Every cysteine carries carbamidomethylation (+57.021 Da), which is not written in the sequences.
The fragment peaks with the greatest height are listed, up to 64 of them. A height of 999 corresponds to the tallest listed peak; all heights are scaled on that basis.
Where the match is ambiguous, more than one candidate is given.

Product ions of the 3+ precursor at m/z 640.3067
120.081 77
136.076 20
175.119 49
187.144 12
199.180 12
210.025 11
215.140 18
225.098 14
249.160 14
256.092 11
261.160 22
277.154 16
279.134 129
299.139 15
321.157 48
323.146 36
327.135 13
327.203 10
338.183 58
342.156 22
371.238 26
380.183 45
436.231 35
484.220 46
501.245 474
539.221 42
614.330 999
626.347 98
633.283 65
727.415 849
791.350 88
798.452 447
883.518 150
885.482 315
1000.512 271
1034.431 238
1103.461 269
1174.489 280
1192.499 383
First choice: SGFGFHSAQDSALLYYR - secure
Mods: none
Monoisotopic mass: 1917.9010 Da
Precursor mass error: -1.4 ppm
Backbone bonds with an ion: 10 of 16
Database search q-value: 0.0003
Taxon: Homo sapiens
Residues the ladder does not order: S1-H6, S7-A8
Peak labels:
- y4, 614.330
- y5, 727.415
- y3, 501.245
- y6, 798.452
- b12, 1192.499
- y7, 885.482
- b12-H2O, 1174.489
- y8, 1000.512
- b11-H2O, 1103.461
- b10, 1034.431
- b8, 791.350
- imm F, 120.081
- b6, 633.283
- y2, 338.183
- y1, 175.119
- y2-NH3, 321.157
- y3-NH3, 484.220
- internal GFH, 342.156
- imm Y, 136.076
- internal LY, 277.154
- internal YY-CO, 299.139
- internal HS, 225.098
- internal LY-CO, 249.160
- internal YY, 327.135

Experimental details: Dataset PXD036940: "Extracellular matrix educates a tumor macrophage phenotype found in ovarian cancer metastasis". Material from Homo sapiens was analysed. The sample: clinical group: ovarian cancer metastasis; extract: ECM enrichment, urea solubilization, trypsin digest. Cleaved with trypsin. What were the spectra measured on? Q Exactive.